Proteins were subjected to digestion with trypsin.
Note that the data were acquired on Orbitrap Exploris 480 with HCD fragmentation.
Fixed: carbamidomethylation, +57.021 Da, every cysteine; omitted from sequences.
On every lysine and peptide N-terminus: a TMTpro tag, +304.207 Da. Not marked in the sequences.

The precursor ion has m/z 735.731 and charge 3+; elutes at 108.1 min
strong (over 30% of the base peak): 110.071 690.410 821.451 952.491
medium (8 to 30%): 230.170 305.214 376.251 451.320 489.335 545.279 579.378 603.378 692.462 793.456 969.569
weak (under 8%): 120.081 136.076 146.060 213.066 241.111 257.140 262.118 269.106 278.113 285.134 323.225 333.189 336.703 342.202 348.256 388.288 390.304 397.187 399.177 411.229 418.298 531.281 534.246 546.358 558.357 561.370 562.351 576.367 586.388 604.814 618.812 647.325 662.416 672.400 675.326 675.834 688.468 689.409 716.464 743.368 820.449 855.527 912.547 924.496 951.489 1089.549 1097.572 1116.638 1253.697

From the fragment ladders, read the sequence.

With m/z 735.731 and charge 3+, the precursor has a neutral mass of 2204.171 Da.

y series from the C-terminal end, starting value H2O + H+ (19.018):
y1 451.320: +432.302 = K(+304.21)
y2 579.378: +128.058 = Q
y3 692.462: +113.084 = L/I
y4 855.527: +163.065 = Y
y5 912.547: +57.020 = G
y6 969.569: +57.022 = G
y7 1116.638: +147.069 = F
y8 1253.697: +137.059 = H
Remainder from the last y ion to MH+: 951.48 = an unresolved gap

b series (read from the N-terminus; start 1.007, a proton):
b1 376.251: +375.244 = A with the terminal +304.21
b2 489.335: +113.084 = L/I
b3 576.367: +87.032 = S
b4 690.410: +114.043 = N
b5 821.451: +131.041 = M
b6 952.491: +131.040 = M
b7 1089.549: +137.058 = H

The match is the peptide ALSNMMHFGGYIQK. Its calculated mass is 2204.173 Da. The steps do not tell L from I, so the letters chosen there are not shown by the ladders.

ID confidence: 99%
Interpreted peaks: 451.320 y1, 579.378 y2, 692.462 y3, 855.527 y4, 912.547 y5, 969.569 y6, 1116.638 y7, 1253.697 y8, 376.251 b1, 489.335 b2, 576.367 b3, 690.410 b4, 821.451 b5, 952.491 b6, 1089.549 b7, 545.279 b7++, 618.812 b8++, 647.325 b9++, 675.834 b10++, 561.370 y2-H2O, 562.351 y2-NH3, 558.357 b3-H2O, 672.400 b4-H2O, 348.256 a1, 662.416 a4, 793.456 a5, 924.496 a6, 241.111 int MH-CO, 257.140 int HF-CO, 262.118 int FGG, 269.106 int MH, 278.113 int GGY, 285.134 int HF, 399.177 int HFGG, 110.071 imm H, 120.081 imm F, 136.076 imm Y, 305.214 tag ion